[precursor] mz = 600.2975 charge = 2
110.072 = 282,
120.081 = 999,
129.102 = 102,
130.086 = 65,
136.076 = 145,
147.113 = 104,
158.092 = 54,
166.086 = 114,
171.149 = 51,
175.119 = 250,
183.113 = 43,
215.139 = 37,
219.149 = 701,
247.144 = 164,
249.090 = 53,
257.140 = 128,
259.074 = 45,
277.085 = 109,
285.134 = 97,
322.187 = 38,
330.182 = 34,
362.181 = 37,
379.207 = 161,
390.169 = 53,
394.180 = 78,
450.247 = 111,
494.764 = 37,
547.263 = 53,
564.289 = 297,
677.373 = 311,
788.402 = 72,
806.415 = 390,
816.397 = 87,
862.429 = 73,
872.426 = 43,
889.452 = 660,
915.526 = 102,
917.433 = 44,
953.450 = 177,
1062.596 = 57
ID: FVM[Oxidation]ELNAGFR
Conf.: 0.99
Modifications: oxidation on M3
Calculated mass: 1198.5805 Da
Error: -0.0 ppm
Matched intensity: 75%
Labelled peaks:
120.08 imm(F)
158.09 y1-NH3
175.12 y1
219.15 a2
247.14 b2
249.09 internal M[Oxidation]E-CO
259.07 internal M[Oxidation]E-H2O
277.09 internal M[Oxidation]E
322.19 y2
330.18 b3-CH4SO
362.18 y3-NH3
379.21 y3
390.17 internal M[Oxidation]EL
394.18 b3
450.25 y4
547.26 y5-NH3
564.29 y5
677.37 y6
788.40 y7-H2O
806.42 y7
889.45 y8-CH4SO
953.45 y8

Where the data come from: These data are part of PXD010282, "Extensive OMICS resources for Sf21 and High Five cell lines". Species in the dataset: Spodoptera frugiperda and Trichoplusia ni. Recorded for this sample: strain: Sf21; material: cells; extract: tryptic peptides, high pH reversed-phase prefractionated; method: MaxQuant Andromeda peak list, HCD FTMS. The digestion used trypsin. Fragment m/z values are singly charged equivalents where a charge could be assigned, and as recorded otherwise.